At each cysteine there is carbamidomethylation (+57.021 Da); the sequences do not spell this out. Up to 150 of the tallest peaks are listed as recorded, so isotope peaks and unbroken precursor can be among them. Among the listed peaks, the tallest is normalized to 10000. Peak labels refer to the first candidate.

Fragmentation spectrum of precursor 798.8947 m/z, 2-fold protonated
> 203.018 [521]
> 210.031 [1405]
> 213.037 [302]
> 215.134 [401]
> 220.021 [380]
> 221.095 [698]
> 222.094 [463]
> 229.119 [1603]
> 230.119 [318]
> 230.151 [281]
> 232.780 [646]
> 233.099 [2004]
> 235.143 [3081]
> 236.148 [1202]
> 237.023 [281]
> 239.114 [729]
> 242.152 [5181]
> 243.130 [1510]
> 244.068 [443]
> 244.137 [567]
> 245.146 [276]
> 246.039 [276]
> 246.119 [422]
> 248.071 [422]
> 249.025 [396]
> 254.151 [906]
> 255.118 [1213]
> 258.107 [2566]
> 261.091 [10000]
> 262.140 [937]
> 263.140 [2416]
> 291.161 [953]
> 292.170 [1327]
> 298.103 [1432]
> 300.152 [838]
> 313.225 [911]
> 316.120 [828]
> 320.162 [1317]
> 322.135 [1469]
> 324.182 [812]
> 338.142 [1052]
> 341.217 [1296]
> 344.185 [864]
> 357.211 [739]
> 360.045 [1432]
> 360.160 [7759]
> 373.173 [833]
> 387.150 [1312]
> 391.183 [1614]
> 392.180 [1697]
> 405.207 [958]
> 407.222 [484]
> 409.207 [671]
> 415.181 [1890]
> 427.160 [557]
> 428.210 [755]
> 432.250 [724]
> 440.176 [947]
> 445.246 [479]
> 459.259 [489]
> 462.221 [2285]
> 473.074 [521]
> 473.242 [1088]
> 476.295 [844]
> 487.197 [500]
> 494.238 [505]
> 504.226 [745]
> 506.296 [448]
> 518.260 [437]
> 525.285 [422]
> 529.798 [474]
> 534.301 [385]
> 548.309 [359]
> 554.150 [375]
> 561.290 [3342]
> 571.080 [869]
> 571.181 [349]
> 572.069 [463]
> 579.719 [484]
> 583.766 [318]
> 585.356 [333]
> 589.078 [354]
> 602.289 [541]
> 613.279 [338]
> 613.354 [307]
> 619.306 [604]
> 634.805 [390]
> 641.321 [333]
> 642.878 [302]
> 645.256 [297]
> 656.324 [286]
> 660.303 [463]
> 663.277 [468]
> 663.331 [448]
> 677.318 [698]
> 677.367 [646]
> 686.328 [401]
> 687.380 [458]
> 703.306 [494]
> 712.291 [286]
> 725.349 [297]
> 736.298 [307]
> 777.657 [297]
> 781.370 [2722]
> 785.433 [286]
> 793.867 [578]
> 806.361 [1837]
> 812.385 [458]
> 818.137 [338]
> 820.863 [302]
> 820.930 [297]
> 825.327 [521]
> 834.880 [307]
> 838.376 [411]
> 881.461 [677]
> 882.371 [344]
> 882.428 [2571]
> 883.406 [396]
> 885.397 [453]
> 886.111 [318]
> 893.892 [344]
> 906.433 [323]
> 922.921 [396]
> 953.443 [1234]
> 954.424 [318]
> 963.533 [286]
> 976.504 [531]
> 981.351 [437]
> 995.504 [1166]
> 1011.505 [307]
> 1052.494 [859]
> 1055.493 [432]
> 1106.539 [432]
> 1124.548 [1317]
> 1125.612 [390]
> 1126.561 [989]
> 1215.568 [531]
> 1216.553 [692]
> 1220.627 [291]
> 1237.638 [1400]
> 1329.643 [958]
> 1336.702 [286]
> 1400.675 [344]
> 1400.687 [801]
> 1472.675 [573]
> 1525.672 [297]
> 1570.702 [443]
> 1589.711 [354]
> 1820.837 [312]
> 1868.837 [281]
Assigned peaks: b2 at 261.091; b3 at 360.160; y5 at 561.290; y7 at 781.370; y8 at 882.428; y4 at 462.221; a2 at 233.099; internal VAED at 415.181; y3 at 391.183; y11 at 1237.638; internal GYV at 320.162; y10 at 1124.548; y9 at 995.504; b4 at 473.242; y2 at 262.140; internal ELT at 344.185; y3-H2O at 373.173; b5 at 602.289; a4 at 445.246; y10-H2O at 1106.539; y11-NH3 at 1220.627; y12 at 1336.702
Candidate: MEVIELTGYVAEDK
Estimated probability: 0.99
Other possibilities: -
Theoretical neutral mass: 1595.7753 Da
Bonds covered: 10 of 13
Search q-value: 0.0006
From protein: Lon protease homolog, mitochondrial (PIM1, P36775)
Residues: 763-776
Organism: Saccharomyces cerevisiae
Observed mass: 1595.775 Da
Order not fixed by the main ion series: M1-E2, G8-Y9, D13-K14

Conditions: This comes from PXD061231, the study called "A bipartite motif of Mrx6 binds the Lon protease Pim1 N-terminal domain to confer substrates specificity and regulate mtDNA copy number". Sample organism: Saccharomyces cerevisiae. Proteolysis: trypsin. Mass spectrometer: impact II. Note that fragments of known charge are reported as if singly charged.